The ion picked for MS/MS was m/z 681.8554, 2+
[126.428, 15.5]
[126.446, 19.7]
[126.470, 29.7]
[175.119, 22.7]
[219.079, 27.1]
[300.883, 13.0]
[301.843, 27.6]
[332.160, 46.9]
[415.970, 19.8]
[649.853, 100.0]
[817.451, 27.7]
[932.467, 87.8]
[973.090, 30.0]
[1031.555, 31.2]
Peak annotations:
649.853: parent-64^2
932.467: y7
332.160: b3
1031.555: y8
817.451: y6
219.079: b2
175.119: y1
Candidate peptides: {"M(ox)ALVDKEEQKR": "almost certain"}
Modifications: oxidation on M1; Mass error: -0.8 ppm; Intensity explained: 69%; Cleavages seen: 5 of 10; Protein match: Uncharacterized protein (SMACR_05524, A0A8S8ZZB1); Residues: 136-146; Observed mass: 1361.696 Da

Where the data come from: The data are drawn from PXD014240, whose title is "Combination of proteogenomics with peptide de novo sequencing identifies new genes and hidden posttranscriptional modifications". Sample origin: Sordaria macrospora. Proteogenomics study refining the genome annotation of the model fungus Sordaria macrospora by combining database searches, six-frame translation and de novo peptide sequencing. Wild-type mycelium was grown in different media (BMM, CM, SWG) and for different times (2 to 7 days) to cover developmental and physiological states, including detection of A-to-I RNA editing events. Proteins were cut into peptides with trypsin.